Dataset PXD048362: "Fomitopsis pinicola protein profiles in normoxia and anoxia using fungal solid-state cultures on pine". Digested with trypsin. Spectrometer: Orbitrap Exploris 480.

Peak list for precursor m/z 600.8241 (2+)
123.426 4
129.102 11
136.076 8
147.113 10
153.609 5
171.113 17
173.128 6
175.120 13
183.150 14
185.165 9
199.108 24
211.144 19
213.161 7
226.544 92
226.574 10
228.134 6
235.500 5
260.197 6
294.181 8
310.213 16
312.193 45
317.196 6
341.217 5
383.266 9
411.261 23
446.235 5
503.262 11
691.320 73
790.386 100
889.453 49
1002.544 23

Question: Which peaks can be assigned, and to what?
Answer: 175.12 is y1 +R | 317.20 is y3 +AA | 446.24 is y4 +E | 503.26 is y5 +G | 691.32 is y7 +GM | 790.39 is y8 +V | 889.45 is y9 +V | 1002.54 is y10 +L | 199.11 is b2 +TP | 312.19 is b3 +L | 411.26 is b4 +V | 294.18 is b3-H2O | 171.11 is a2 | 383.27 is a4 | 183.15 is internal PL-CO | 185.17 is internal LV-CO | 211.14 is internal PL | 213.16 is internal LV | 310.21 is internal PLV

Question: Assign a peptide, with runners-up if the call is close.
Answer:
1) TPLVVGMGEAAR, probability 99%